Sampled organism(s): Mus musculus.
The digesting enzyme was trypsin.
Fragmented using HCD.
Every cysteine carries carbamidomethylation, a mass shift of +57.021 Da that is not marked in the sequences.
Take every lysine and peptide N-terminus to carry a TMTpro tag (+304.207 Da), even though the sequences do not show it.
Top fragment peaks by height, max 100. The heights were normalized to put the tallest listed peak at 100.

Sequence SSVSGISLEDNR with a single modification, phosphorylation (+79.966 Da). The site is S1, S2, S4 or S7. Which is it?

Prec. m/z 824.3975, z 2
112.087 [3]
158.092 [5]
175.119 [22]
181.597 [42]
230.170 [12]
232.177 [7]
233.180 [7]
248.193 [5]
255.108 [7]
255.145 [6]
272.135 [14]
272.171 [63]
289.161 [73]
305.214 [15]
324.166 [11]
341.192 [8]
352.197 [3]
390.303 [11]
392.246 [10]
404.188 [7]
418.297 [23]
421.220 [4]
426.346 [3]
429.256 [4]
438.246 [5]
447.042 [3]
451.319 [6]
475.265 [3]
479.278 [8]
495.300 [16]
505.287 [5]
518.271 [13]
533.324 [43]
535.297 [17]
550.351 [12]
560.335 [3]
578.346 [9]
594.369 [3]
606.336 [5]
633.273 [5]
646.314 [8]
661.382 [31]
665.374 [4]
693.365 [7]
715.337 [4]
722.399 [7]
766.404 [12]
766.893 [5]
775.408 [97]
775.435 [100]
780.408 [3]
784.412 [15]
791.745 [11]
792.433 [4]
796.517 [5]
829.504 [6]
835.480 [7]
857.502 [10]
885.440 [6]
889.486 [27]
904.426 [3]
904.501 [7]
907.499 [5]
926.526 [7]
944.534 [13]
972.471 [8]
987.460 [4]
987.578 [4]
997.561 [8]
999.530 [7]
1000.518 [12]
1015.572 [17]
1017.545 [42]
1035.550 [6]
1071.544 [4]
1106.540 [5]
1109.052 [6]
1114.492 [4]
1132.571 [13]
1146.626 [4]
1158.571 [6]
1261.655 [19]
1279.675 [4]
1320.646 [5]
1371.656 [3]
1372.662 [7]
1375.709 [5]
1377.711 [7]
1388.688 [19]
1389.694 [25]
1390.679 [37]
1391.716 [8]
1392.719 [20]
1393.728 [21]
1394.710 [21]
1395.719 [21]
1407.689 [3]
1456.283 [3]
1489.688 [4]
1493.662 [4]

Looking at b4 at 665.374, b5 at 722.399 and b6 at 835.480, the match is with S7, not with S4. Supporting ion data: b2 at 479.278, b3 at 578.346 and b5 at 722.399. Fit: S7, not S2. What is seen for b1 at 392.246, b2 at 479.278 and b3 at 578.346 fits S7 and does not fit S1. The modification sits at S7, so the peptide is SSVSGIS(ph)LEDNR.

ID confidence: 99%
Peak identities:
imm R-NH3: 112.087
y1-NH3: 158.092
y1: 175.119
y2-NH3: 272.135
y2: 289.161
tag ion: 305.214
b1: 392.246
y3: 404.188
b2: 479.278
a3: 550.351
b3-H2O: 560.335
b3: 578.346
y5: 646.314
b4: 665.374
y6-H3PO4: 715.337
b5: 722.399
p-H3PO4^2+: 775.408
b6: 835.480
y8-H3PO4: 885.440
b7-H3PO4: 904.501
y9-H3PO4: 972.471
y10-H3PO4: 1071.544
b9-H3PO4: 1146.626
y11-H3PO4: 1158.571
b10-H3PO4: 1261.655
b11-H3PO4: 1375.709